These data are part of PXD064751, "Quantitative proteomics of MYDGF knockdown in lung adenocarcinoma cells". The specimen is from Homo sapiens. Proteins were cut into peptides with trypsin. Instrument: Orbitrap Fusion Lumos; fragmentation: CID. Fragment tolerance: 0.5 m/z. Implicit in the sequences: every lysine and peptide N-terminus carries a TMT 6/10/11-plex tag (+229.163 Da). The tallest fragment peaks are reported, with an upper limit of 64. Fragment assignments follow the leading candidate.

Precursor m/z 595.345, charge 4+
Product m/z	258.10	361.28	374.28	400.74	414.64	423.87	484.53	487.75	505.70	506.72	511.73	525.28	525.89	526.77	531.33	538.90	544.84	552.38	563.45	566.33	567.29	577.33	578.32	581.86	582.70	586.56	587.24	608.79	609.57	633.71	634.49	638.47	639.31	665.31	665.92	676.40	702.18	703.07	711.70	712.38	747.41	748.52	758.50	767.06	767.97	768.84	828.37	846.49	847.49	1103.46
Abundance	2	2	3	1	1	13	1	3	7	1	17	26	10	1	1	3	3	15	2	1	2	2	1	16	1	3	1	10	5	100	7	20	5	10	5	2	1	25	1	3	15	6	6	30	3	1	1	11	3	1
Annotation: b6^2+ = 423.87; y10^3+ = 511.73; y6^2+ = 525.28; y11^3+ = 544.84; b8^2+ = 552.38; y7^2+ = 581.86; b9^2+ = 608.79; y8^2+ = 638.47; b10^2+ = 665.31; b4 = 676.40; y9^2+ = 703.07; b5 = 747.41; b5 iso1 = 748.52; y10^2+ = 767.06; b6 = 846.49; b6 iso1 = 847.49
Proposed sequence: LFADAVQELLPQYKER
How sure: 0.90
Lower-ranked matches: none close
Chemical formula: C104[13C]8H178N24[15N]2O30; Monoisotopic mass: 2377.3411 Da; Bonds covered: 7 of 15; Protein: DNA replication licensing factor MCM7 (MCM7, P33993); Protein positions: 76-91; Taxon: Homo sapiens; Residues the ladder does not order: L1-D4, P11-R16